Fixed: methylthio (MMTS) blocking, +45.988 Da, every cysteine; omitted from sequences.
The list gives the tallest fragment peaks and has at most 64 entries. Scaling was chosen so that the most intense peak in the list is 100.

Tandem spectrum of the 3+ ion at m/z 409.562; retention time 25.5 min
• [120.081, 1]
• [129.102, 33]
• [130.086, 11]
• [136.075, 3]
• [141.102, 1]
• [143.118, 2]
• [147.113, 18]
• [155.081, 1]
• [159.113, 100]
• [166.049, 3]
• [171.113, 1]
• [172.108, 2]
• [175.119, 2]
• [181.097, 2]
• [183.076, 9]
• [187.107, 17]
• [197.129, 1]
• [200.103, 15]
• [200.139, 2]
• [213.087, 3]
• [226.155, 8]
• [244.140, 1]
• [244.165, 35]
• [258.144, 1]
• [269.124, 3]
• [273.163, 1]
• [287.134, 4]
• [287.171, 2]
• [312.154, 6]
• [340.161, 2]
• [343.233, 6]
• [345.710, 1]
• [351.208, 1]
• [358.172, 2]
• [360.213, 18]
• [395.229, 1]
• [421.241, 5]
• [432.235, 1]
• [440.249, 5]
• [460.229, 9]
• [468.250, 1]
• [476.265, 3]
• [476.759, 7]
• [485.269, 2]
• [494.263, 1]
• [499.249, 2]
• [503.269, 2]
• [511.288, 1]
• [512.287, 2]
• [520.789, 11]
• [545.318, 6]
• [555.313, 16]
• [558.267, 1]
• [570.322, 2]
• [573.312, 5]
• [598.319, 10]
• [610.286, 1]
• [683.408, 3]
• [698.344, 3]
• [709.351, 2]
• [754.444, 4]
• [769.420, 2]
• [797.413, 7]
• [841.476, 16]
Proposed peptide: SVAQSAKPDVPK
Estimated confidence: near certain
Mods: none | Elemental formula: C53H91N15O18 | Calculated mass: 1225.6667 Da | Backbone bonds with an ion: 11 of 11 | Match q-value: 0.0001
Marked peaks:
129.102 y1-H2O
130.086 y1-NH3
143.118 internal VA-CO
147.113 y1
159.113 a2
171.113 internal VA
172.108 internal AQ-CO
187.107 b2
197.129 internal VP
200.103 internal AQ
200.139 internal AK
213.087 internal PD
226.155 y2-H2O
244.165 y2
258.144 b3
269.124 internal AQS-H2O
287.134 internal AQS
287.171 internal SAK
312.154 internal PDV
343.233 y3
358.172 internal AQSA
421.241 y8^2
440.249 y4-H2O
476.265 y9-H2O^2
476.759 y9-NH3^2
485.269 y9^2
520.789 y10^2
555.313 y5
570.322 y11^2
683.408 y6
754.444 y7
769.420 b8
841.476 y8

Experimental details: The sample was obtained from Marchantia polymorpha. Digestion of the proteins employed trypsin. Instrument: Orbitrap Exploris 480 (fragmentation by HCD).